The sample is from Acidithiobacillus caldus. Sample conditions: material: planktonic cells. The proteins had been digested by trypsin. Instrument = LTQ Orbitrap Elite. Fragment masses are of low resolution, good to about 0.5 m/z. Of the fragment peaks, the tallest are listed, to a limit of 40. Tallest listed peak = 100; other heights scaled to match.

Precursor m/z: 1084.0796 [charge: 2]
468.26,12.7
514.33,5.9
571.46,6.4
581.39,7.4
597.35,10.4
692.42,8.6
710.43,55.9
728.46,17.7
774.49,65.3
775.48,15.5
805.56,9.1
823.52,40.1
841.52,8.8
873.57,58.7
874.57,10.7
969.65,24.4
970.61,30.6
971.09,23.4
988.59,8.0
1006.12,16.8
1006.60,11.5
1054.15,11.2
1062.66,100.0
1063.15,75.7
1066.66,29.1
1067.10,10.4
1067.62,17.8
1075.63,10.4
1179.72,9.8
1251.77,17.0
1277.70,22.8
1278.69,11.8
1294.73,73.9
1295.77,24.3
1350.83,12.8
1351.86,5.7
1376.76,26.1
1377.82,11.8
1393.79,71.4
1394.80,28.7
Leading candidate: [Carbamyl]-IAPGVVERQSVDVPMQTGIK
Match confidence: outside chance, 35%
Ions assigned:
  774.49 y7
  873.57 y8 +V
  988.59 y9 +D
  970.61 y18(2+)
  1006.12 y19(2+) +A
  1179.72 b11
  1294.73 b12 +D
  1393.79 b13 +V
  1062.66 b10-H2O
  581.39 b11-H2O(2+)
  1277.70 b12-NH3
  1376.76 b13-NH3
  775.48 y7 isotope
  874.57 y8 isotope
  1278.69 b12-NH3 isotope
  1295.77 b12 isotope
  1377.82 b13-NH3 isotope
  1394.80 b13 isotope